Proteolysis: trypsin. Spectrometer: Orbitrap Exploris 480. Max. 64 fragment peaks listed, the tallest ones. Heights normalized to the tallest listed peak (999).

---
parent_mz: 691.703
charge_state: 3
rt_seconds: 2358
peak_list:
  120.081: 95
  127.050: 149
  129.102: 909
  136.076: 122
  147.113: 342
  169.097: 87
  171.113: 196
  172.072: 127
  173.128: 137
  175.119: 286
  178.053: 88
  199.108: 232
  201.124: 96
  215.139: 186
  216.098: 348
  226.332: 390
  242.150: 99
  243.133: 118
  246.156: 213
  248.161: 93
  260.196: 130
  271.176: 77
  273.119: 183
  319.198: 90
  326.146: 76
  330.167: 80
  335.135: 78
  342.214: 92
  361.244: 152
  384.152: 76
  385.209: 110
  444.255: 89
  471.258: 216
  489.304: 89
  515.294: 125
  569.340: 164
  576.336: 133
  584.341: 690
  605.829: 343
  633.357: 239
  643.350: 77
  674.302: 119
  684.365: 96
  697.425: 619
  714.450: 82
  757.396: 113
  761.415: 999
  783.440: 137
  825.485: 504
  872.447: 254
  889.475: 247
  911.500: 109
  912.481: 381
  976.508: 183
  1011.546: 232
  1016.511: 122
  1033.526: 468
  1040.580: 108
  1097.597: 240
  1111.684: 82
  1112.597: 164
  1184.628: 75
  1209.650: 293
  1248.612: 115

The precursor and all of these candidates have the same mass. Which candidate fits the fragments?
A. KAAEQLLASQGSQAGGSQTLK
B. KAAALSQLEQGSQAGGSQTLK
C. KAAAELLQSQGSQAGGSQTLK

The answer is KAAAELLQSQGSQAGGSQTLK, option C. b and y ions matched: 16 for A, 15 for B and 20 for C.

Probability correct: 99%
Ion assignments: y1-H2O = 129.102; y1 = 147.113; int. TL = 215.139; int. QS = 216.098; int. LQ = 242.150; int. EL = 243.133; y2 = 260.196; b3 = 271.176; int. SQG = 273.119; b4 = 342.214; y3 = 361.244; int. AAEL = 385.209; b5 = 471.258; y4 = 489.304; y5 = 576.336; b6 = 584.341; y6 = 633.357; b7 = 697.425; y8 = 761.415; b8 = 825.485; y9-NH3 = 872.447; y9 = 889.475; y10 = 976.508; y11-NH3 = 1016.511; y11 = 1033.526; b10 = 1040.580; b11 = 1097.597; b12 = 1184.628; y13 = 1248.612